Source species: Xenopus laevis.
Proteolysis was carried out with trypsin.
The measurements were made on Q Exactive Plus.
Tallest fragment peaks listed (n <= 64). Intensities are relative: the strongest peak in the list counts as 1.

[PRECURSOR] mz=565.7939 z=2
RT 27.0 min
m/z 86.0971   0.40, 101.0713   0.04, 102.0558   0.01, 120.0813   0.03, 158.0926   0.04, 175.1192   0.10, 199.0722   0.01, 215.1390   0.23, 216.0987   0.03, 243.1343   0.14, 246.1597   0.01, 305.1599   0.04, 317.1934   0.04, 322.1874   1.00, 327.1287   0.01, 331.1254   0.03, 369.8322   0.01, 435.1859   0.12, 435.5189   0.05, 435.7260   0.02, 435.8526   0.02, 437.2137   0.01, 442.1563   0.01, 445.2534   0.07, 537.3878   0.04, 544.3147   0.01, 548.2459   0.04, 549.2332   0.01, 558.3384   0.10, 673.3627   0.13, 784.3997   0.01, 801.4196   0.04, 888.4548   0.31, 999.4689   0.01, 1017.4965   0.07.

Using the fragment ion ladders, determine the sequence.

The neutral mass of the precursor (m/z 565.7939, 2+) is 1129.573 Da.

y-ion series, C-terminus onward, starting at 19.018 (water plus a proton):
y1 175.1192: +156.1014 = R
y2 246.1597: +71.0405 = A
y3 317.1934: +71.0337 = A
y4 445.2534: +128.0600 = Q
y5 558.3384: +113.0850 = L/I
y6 673.3627: +115.0243 = D
y7 801.4196: +128.0569 = Q
y8 888.4548: +87.0352 = S
y9 1017.4965: +129.0417 = E
Remainder from the last y ion to MH+: 113.08 = L/I

Result: IESQDIQAAR, 1129.573 Da (calculated). The ladders do not distinguish L from I.

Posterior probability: 99%
Peak assignments: 86.0971 imm. L/I, 101.0713 imm. Q, 102.0558 imm. E, 158.0926 y1-17, 175.1192 y1, 215.1390 a2, 216.0987 int SQ, 243.1343 b2, 246.1597 y2, 317.1934 y3, 331.1254 int SQD, 435.7260 y8-18^2, 445.2534 y4, 558.3384 y5, 673.3627 y6, 784.3997 y7-17, 801.4196 y7, 888.4548 y8, 1017.4965 y9